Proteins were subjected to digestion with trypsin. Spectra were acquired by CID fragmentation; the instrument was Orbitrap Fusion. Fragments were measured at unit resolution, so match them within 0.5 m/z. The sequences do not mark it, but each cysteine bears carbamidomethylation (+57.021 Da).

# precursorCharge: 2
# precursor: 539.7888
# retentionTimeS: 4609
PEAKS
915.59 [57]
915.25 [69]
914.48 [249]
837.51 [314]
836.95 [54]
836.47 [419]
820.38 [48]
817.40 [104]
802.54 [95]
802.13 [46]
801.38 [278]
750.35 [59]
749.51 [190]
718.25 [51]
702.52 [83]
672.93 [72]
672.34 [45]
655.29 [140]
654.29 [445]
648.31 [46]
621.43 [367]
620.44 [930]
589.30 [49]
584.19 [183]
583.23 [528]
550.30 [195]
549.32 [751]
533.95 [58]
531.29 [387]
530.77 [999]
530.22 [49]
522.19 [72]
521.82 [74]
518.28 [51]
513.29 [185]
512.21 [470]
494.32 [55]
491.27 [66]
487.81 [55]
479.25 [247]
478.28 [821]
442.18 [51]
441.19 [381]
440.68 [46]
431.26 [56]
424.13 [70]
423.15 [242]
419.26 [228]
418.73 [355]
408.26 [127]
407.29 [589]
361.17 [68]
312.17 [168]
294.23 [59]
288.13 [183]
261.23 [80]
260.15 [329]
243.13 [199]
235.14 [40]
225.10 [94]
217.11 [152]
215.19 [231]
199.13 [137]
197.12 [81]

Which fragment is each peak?
260.15,y2
407.29,y3
478.28,y4
549.32,y5
620.44,y6
749.51,y7
836.47,y8
418.73,y8++
243.13,b2
530.22,b5
672.34,b7
225.10,b2-H2O
312.17,b3-H2O
441.19,b4-H2O
512.21,b5-H2O
654.29,b7-H2O
801.38,b8-H2O
914.48,b9-H2O
215.19,a2
431.26,a4
530.77,parent-H2O++
408.26,y3 isotope
479.25,y4 isotope
513.29,b5-H2O isotope
550.30,y5 isotope
621.43,y6 isotope
655.29,b7-H2O isotope
750.35,y7 isotope

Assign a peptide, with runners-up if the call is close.
EISEAAAFLK
Confidence: 99%
Other possibilities: none in contention

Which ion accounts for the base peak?
That's parent-H2O++ at m/z 530.77, in other words the whole peptide after loss of water.

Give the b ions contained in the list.
b2, b5 and b7.

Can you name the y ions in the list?
y2, y3, y4, y5, y6, y7 and y8.

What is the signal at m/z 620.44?
m/z 620.44: y6, the last 6 residues (AAAFLK), charge 1+.